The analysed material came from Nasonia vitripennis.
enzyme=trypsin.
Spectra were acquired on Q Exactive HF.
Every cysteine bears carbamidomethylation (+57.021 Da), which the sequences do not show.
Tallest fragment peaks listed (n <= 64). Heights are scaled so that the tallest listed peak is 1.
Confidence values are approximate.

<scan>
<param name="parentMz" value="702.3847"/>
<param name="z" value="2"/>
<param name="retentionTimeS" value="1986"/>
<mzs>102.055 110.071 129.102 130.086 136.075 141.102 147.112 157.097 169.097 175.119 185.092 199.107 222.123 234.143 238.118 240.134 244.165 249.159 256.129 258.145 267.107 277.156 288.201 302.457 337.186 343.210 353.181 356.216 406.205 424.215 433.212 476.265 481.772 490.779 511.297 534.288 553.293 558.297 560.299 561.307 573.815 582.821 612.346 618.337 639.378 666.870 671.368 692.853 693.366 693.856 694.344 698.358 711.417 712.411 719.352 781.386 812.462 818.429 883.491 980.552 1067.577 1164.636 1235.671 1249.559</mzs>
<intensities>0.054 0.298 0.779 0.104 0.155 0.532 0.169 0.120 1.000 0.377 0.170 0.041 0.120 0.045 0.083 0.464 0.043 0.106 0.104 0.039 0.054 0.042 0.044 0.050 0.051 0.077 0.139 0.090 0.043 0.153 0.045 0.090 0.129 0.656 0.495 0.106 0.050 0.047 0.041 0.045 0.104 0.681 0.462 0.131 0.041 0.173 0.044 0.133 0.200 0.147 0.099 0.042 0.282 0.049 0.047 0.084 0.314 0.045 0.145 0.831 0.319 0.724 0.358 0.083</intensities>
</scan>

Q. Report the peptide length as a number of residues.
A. The peptide has 15 residues.

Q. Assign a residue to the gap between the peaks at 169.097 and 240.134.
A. The residue mass of alanine (A) is 71.037, which matches the gap of 71.037.

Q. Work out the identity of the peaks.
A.
- y1 +R, 175.119
- y3 +PA, 343.210
- y5 +PA, 511.297
- y6 +T, 612.346
- y7 +V, 711.417
- y7 2+, 356.216
- y8 +T, 812.462
- y9 +A, 883.491
- y10 +P, 980.552
- y10 2+, 490.779
- y11 +S, 1067.577
- y11 2+, 534.288
- y12 +P, 1164.636
- y12 2+, 582.821
- y13 +A, 1235.671
- y13 2+, 618.337
- y14 2+ +P, 666.870
- b2 +AP, 169.097
- b3 +A, 240.134
- b4 +P, 337.186
- b5 +S, 424.215
- y10-H2O 2+, 481.772
- y12-H2O 2+, 573.815
- b3-H2O, 222.123
- b5-H2O, 406.205
- a2, 141.102
- int PS-CO, 157.097
- int PS, 185.092
- int TP, 199.107
- int APS-H2O, 238.118
- int APS, 256.129
- int PAPS, 353.181
- int PSPATV, 553.293

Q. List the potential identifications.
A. APAPSPATVTPAPAR
Match probability: 99%

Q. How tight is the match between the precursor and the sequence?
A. The calculated m/z equals 702.3857; accordingly, the error equals -1.4 ppm.

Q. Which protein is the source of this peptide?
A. ENTH domain-containing protein (A0A7M7J1J8), residues 361 to 375 (not unique: other genes encoding it, 6).

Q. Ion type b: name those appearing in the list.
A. b2, b3, b4 and b5.